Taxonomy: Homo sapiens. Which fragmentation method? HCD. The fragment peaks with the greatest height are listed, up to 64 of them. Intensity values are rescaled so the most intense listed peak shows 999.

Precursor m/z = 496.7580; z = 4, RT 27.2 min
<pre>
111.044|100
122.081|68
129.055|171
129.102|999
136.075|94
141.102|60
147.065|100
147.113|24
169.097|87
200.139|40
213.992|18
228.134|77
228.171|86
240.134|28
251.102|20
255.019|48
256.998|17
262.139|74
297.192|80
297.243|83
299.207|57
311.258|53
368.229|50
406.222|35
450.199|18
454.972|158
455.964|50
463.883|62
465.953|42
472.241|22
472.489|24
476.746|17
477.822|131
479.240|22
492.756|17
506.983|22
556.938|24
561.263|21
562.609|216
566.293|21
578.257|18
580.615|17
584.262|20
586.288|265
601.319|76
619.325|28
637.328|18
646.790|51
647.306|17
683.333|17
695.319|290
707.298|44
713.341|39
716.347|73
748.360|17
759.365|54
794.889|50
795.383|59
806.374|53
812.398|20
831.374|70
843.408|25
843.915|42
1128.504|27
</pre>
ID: VKAPAKPGDEGKVEQGMKD [near certain]
Modifications: none
Formula: C84H142N24O29S
Protein: Pleckstrin homology domain-containing family G member 5 (PLEKHG5, O94827)
Order not shown by the fragments: V1-K2, G8-K12, G16-M17, K18-D19
Assigned peaks: 695.319 -> y13 2+, 586.288 -> y17 3+, 562.609 -> y16 3+, 228.171 -> b2, 297.192 -> int(KAP), 262.139 -> y2, 463.883 -> y13 3+, 141.102 -> b3-H2O 2+, 795.383 -> y15 2+ 13C, 299.207 -> b3, 759.365 -> y14 2+, 806.374 -> y7, 646.790 -> y12 2+, 794.889 -> y15 2+, 368.229 -> int(KAPA), 707.298 -> y6, 843.915 -> y16 2+ 13C, 240.134 -> int(APA), 843.408 -> y16 2+, 566.293 -> int(PAKPGD), 584.262 -> int(PGDEGK), 450.199 -> y4, 578.257 -> y5